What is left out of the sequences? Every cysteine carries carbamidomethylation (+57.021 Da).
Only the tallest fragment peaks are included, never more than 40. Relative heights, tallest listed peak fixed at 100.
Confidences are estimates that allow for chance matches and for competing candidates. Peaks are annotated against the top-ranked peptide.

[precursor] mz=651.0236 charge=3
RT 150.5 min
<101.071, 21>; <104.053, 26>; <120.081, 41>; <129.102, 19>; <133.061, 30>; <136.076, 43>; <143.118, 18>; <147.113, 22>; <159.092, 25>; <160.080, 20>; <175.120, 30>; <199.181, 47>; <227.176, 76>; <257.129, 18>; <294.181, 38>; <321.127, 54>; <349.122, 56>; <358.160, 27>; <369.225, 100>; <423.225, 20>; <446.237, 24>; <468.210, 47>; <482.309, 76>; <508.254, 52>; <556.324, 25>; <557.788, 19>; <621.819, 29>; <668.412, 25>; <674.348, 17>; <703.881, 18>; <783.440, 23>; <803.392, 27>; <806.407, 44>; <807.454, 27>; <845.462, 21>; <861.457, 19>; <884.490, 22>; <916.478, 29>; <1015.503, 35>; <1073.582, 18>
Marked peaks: 369.225 = y3 | 227.176 = b2 | 482.309 = y4 | 199.181 = a2 | 468.210 = internal-PPSGE | 806.407 = y15++ | 136.076 = imm(Y) | 175.120 = y1 | 668.412 = y6 | 783.440 = y7 | 884.490 = y8
Proposed peptide: IILPPSGEPYTDSVLPPR (99%)
Mass error: +1.4 ppm; Bonds covered: 8 of 17; From protein: MIA SH3 domain ER export factor 2 (MIA2, A0A8V0XYE4); Protein's organism: Gallus gallus; Precursor neutral mass: 1950.049 Da; Stretches of unproven order: P4-Y10, S13-V14
Another precursor seems to contribute: LHAHNAELEVQMSQVLEEVGNQK/4 at m/z 651.58, with 147.113 = y1 | 446.237 = y4 | 674.348 = y6 | 803.392 = y7 | 916.478 = y8 | 1015.503 = b9

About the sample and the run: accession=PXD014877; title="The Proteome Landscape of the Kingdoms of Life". The sample: organism: Gallus gallus; fraction: high-pH fraction 7. Digest: trypsin. The measurements used Q Exactive as the mass spectrometer and HCD for fragmentation.